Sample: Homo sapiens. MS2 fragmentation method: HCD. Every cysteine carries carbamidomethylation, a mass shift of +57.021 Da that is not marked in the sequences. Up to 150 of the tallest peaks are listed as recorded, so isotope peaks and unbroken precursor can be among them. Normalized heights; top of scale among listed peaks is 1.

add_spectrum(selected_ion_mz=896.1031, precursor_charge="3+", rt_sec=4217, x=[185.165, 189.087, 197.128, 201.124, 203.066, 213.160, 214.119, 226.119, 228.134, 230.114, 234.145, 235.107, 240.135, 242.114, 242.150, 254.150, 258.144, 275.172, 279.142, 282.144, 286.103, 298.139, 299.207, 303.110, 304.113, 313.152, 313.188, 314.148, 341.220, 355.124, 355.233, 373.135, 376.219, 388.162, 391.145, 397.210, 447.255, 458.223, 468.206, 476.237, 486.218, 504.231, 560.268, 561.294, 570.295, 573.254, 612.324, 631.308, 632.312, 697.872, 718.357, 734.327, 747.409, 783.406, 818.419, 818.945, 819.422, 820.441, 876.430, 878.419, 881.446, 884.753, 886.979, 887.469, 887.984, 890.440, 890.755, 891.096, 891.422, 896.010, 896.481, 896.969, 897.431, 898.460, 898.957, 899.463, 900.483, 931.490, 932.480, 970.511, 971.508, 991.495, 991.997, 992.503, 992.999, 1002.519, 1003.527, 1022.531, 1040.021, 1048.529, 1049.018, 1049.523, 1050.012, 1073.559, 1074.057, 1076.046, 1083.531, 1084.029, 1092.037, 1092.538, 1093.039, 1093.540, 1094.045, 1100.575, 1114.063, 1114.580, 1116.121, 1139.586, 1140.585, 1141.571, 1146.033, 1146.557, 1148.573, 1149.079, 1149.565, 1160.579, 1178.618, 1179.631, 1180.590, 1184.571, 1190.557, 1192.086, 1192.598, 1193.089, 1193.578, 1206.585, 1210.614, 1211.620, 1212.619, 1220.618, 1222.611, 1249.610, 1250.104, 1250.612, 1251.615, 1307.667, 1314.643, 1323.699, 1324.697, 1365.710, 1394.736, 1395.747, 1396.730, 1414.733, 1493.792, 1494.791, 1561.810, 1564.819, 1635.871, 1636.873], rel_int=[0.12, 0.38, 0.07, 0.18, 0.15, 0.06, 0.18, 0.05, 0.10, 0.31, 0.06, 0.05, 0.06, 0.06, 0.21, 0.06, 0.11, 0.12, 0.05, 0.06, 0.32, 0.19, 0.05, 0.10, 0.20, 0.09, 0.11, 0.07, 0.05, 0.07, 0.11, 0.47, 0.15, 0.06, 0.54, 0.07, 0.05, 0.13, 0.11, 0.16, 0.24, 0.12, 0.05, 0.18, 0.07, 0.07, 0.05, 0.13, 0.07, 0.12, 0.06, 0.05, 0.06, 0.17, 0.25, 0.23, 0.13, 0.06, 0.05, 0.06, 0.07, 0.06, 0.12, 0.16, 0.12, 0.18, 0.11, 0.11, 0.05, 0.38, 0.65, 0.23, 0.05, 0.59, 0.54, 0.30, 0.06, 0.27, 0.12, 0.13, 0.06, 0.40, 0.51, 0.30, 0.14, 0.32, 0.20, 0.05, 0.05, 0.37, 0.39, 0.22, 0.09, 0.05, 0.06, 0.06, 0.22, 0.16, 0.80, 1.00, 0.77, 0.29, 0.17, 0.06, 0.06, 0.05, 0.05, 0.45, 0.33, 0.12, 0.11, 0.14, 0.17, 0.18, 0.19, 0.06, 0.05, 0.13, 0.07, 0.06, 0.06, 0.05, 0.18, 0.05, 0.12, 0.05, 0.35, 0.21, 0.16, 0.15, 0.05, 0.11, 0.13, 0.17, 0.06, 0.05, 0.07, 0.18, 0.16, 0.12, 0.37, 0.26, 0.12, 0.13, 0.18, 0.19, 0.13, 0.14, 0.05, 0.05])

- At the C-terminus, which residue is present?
  Lysine (K).

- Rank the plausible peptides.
  STDSLSNWCAAVALAHALQENATQK, 99%

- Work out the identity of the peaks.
  b2: 189.087
int SL: 201.124
int DS: 203.066
int TQ: 230.114
int LQ: 242.150
y2-NH3: 258.144
y2: 275.172
b3-H2O: 286.103
int CAA: 303.110
b3: 304.113
int ALQ: 313.188
int AVAL: 355.233
b4-H2O: 373.135
y3: 376.219
int SNW: 388.162
b4: 391.145
y4: 447.255
a5: 476.237
b5-H2O: 486.218
b5: 504.231
y5: 561.294
y10^2: 570.295
b6-H2O: 573.254
y13^2: 697.872
y14^2: 747.409
b17^2: 878.419
y17^2: 898.460
y17^2 M+1: 898.957
y17^2 M+2: 899.463
y8: 931.490
y18^2: 991.495
y18^2 M+1: 991.997
y18^2 M+2: 992.503
y18^2 M+3: 992.999
y9: 1002.519
y9 M+1: 1003.527
y19-NH3^2: 1040.021
y19^2: 1048.529
y20-NH3^2: 1083.531
y20-NH3^2 M+1: 1084.029
y20^2: 1092.037
y20^2 M+1: 1092.538
y20^2 M+2: 1093.039
y20^2 M+3: 1093.540
y10: 1139.586
y10 M+1: 1140.585
y21^2: 1148.573
y21^2 M+1: 1149.079
y22^2: 1192.086
y11-H2O: 1192.598
y11-NH3: 1193.578
y11: 1210.614
y11 M+1: 1211.620
y11 M+2: 1212.619
y23^2: 1249.610
y23^2 M+1: 1250.104
y23^2 M+2: 1250.612
y12: 1323.699
y12 M+1: 1324.697
y13: 1394.736
y13 M+1: 1395.747
y14: 1493.792
y14 M+1: 1494.791
y15: 1564.819
y16: 1635.871
y16 M+1: 1636.873

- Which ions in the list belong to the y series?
  y2, y3, y4, y5, y8, y9, y10, y11, y12, y13, y14, y15, y16, y17, y18, y19, y20, y21, y22 and y23.

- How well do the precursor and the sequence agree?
  With a calculated m/z of 896.1012, the error comes to +2.2 ppm.

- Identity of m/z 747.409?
  The identity of the m/z 747.409 peak is y14^2: the last 14 residues (VALAHALQENATQK), charge 2+.

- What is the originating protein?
  General vesicular transport factor p115 (USO1, O60763), residues 431 to 455.